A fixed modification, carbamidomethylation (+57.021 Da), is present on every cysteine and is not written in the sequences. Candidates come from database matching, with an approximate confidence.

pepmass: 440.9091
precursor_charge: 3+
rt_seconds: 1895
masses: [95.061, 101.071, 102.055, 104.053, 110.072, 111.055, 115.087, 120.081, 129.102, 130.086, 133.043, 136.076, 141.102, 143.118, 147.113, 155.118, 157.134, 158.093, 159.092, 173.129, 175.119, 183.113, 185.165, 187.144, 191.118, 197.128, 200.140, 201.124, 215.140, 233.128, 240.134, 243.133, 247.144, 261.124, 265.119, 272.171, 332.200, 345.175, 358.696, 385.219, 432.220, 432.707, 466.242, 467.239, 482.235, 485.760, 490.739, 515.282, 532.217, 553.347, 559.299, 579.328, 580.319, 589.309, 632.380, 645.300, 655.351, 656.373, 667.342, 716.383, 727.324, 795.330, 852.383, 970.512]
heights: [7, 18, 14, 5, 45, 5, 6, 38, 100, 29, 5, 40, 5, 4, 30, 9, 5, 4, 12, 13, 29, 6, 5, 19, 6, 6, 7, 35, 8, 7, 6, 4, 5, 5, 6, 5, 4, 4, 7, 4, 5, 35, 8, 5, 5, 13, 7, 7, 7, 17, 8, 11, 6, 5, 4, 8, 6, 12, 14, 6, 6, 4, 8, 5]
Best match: KYPYHLMLQK [very high]
Elemental formula: C63H97N15O14S | Matched intensity: 38% | Backbone bonds with an ion: 5 of 9
Assignments: 101.071 imm(Q) | 104.053 imm(M) | 110.072 imm(H) | 129.102 y1-H2O | 130.086 y1-NH3 | 136.076 imm(Y) | 147.113 y1 | 345.175 b5++ | 385.219 y6++ | 467.239 b7++ | 515.282 y8++ | 632.380 y5

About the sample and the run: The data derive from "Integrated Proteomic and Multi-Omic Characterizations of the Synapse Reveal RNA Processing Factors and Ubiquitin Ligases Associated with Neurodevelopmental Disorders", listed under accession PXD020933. The study covers Homo sapiens and Mus musculus. Conditions of this sample: strain: hiPSC-derived induced neurons; material: induced neurons; time: 3 weeks; extract: postsynaptic density fraction. Protease used: trypsin. Instrument = Q Exactive; fragmentation = HCD.